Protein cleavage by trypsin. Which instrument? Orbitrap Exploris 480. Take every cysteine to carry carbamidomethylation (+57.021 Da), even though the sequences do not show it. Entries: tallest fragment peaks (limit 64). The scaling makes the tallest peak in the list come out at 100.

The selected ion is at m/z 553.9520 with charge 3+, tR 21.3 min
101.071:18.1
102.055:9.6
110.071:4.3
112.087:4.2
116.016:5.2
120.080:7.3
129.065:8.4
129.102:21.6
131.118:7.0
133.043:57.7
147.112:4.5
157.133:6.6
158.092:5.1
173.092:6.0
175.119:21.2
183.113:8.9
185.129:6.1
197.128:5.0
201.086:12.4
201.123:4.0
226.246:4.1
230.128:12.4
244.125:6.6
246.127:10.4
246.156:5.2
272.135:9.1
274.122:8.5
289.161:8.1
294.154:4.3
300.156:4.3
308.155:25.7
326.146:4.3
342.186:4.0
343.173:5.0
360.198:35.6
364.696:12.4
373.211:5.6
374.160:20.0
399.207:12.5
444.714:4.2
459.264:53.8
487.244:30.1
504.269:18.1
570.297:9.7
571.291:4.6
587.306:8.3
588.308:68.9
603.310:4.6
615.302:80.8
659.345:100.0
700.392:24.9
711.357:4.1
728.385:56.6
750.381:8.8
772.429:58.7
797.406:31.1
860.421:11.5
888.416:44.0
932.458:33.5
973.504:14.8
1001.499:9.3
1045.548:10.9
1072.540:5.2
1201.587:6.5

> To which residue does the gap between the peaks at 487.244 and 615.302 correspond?
Gap 128.058: glutamine (Q), residue mass 128.059.

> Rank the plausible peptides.
RGCLQLCLAEVANR
Confidence: 99%

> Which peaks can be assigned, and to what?
y6 659.345; b5 615.302; y5 588.308; y7 772.429; immonium C(cam) 133.043; b6 728.385; y4 459.264; b7 888.416; y3 360.198; y8 932.458; b4 487.244; b5++ 308.155; a6 700.392; y1 175.119; b3 374.160; immonium Q 101.071; a8 973.504; b6++ 364.696; AE internal 201.086; a7 860.421; y9 1045.548; CL-CO internal 246.127; y5-H2O 570.297; immonium E 102.055; b8 1001.499; y2-NH3 272.135; CL internal 274.122; y10++ 587.306; y2 289.161; LA-CO internal 157.133; b4++ 244.125; b10 1201.587; LA internal 185.129; AE-CO internal 173.092; b9 1072.540; y1-NH3 158.092; y3-NH3 343.173; AEV internal 300.156; b7++ 444.714; immonium R-NH3 112.087; b6-NH3 711.357; y3-H2O 342.186

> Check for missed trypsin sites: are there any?
Missed cleavages: 1; C-terminal to R1.

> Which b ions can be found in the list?
b3, b4, b5, b6, b7, b8, b9 and b10.